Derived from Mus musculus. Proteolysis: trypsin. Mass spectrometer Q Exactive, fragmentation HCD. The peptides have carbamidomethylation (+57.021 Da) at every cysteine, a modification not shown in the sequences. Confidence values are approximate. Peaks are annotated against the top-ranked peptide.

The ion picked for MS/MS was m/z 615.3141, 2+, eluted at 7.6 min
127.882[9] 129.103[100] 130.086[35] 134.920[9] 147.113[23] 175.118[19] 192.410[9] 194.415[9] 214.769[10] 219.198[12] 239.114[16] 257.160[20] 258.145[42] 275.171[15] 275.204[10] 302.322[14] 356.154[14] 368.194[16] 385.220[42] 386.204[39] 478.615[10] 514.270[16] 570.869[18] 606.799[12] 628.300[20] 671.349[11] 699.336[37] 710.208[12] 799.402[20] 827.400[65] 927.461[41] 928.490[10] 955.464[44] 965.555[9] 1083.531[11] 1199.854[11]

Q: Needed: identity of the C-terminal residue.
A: K (lysine).

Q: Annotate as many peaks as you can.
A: 147.113: y1 +K | 275.171: y2 +Q | 385.220: b3 +RVE | 514.270: b4 +E | 628.300: b5 +N | 699.336: b6 +A | 827.400: b7 +Q | 955.464: b8 +Q | 1083.531: b9 +Q | 129.103: y1-H2O | 130.086: y1-NH3 | 257.160: y2-H2O | 258.145: y2-NH3 | 386.204: y3-NH3 | 368.194: b3-NH3 | 671.349: a6 | 799.402: a7 | 927.461: a8 | 606.799: precursor-NH3²⁺

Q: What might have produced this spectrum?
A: RVEENAQQQK [99%]

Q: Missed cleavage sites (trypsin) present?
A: 1; cleavage was missed after R1.

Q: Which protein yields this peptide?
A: Desmoplakin (Dsp, E9Q557), residues 1437 to 1446.